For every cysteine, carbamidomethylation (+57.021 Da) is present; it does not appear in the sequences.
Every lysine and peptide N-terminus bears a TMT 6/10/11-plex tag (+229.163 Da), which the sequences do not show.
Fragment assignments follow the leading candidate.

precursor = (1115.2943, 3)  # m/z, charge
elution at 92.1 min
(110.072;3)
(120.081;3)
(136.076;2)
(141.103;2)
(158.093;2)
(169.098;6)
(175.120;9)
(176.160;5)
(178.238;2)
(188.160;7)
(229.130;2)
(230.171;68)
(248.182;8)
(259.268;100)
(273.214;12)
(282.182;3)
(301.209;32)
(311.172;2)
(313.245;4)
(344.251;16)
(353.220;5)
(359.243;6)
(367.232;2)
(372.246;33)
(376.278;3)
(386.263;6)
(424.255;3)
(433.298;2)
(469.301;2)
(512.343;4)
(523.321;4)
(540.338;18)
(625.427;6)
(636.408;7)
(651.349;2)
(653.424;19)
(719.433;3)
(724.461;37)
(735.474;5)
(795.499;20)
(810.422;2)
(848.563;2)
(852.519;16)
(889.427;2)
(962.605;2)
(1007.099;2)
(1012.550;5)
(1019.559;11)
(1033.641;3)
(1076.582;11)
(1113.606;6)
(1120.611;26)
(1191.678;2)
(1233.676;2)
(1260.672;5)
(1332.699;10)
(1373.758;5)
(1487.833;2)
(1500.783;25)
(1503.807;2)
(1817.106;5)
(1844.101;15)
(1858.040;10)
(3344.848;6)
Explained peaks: y1 = 175.12 | y3 = 359.24 | y5 = 651.35 | y9 = 1019.56 | y10 = 1120.61 | y12 = 1332.70 | y14 = 1500.78 | y15 = 1858.04 | b1 = 301.21 | b2 = 372.25 | b3 = 469.30 | b4 = 540.34 | b5 = 653.42 | b6 = 724.46 | b7 = 795.50 | b8 = 852.52 | b9 = 1012.55 | b10 = 1113.61 | b11 = 1260.67 | b12 = 1373.76 | b14 = 1844.10 | y1-NH3 = 158.09 | y2-NH3 = 229.13 | a1 = 273.21 | a2 = 344.25 | a4 = 512.34 | a5 = 625.43 | internal AP-CO = 141.10 | internal AP = 169.10 | internal PAL = 282.18 | internal APAL = 353.22 | internal PALAA = 424.26 | F immonium = 120.08 | Y immonium = 136.08 | tag ion = 230.17
Best hit: AAPALAAGCTFIIKPAPDTPLSAYELAR (90%)
Mods: only the fixed ones | Theoretical neutral mass: 3342.8416 Da | Bond coverage: 20 of 27 | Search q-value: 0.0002 | Protein's organism: Bacillus subtilis | Order not shown by the fragments: P15-A16, P17-D18, P20-A23, Y24-E25, L26-A27

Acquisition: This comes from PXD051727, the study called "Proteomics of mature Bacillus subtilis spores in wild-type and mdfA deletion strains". Sample species: Bacillus subtilis PY79. The proteins were cleaved with trypsin. Instrument of acquisition: Orbitrap Fusion.